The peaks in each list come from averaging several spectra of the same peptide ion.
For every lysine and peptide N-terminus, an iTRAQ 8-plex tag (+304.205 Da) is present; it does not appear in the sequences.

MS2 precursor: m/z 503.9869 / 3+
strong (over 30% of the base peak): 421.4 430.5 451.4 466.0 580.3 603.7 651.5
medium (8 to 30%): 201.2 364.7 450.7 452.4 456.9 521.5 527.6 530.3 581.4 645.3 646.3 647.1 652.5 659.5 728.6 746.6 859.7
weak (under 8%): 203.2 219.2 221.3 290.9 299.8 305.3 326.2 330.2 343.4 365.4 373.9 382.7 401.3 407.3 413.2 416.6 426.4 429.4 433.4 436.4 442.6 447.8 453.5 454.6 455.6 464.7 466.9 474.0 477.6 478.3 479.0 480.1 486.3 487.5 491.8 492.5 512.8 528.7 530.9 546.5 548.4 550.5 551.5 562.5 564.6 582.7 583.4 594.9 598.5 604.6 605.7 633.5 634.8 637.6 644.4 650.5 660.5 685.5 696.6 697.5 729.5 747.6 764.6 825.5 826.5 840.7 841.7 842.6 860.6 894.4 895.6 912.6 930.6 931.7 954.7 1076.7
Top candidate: AGLLSLAEK, firm
Backbone bonds with an ion: 6 of 8
Order not fixed by the main ion series: A1-L3
Identified fragments:
421.4	b6-H2O²⁺
426.4	y5²⁺
430.5	b6²⁺
451.4	y1
452.4	y1 13C
456.9	b7-H2O²⁺
466.0	b7²⁺
521.5	b8-H2O²⁺
530.3	b8²⁺ or y7-H2O²⁺
546.5	b3
580.3	y2
581.4	y2 13C
651.5	y3
652.5	y3 13C
659.5	b4
660.5	b4 13C
728.6	b5-H2O
729.5	b5-H2O 13C
746.6	b5
747.6	b5 13C
764.6	y4
859.7	b6
860.6	b6 13C
930.6	b7
931.7	b7 13C

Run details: In terms of species, the sample is from Arabidopsis thaliana. Spectra were acquired by CID fragmentation. Fragment masses are of low resolution, good to about 0.5 m/z.